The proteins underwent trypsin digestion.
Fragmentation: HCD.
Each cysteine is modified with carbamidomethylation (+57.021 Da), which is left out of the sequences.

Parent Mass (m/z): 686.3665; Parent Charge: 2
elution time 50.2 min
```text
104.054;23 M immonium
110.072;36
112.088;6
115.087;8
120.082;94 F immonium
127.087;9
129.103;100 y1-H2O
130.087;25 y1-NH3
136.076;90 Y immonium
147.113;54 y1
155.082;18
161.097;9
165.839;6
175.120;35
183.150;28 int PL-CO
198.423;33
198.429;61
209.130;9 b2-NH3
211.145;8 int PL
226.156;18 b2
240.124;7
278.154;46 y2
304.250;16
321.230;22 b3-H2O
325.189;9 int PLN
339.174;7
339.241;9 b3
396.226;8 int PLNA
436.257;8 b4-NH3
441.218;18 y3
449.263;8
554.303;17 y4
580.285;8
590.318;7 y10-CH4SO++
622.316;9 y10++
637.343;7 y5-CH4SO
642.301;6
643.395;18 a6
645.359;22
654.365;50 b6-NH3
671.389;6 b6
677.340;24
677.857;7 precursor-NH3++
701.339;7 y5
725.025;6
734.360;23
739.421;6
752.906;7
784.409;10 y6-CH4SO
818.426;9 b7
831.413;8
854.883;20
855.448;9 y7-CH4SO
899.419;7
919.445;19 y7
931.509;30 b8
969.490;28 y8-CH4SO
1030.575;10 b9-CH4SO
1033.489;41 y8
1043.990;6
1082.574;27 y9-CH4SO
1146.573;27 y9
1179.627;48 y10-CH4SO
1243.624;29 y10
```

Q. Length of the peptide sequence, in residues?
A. It contains 11 residues.

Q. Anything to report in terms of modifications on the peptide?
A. Yes. What should be reported: oxidation on M7.

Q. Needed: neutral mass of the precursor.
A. Take the m/z, subtract 1.00728, multiply what remains by 2, and you get 1370.718 Da.

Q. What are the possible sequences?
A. KPLNAFM(ox)LYMK
Estimated confidence: confident

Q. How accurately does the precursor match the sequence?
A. Since the calculated m/z is 686.3618, the error works out to +6.8 ppm.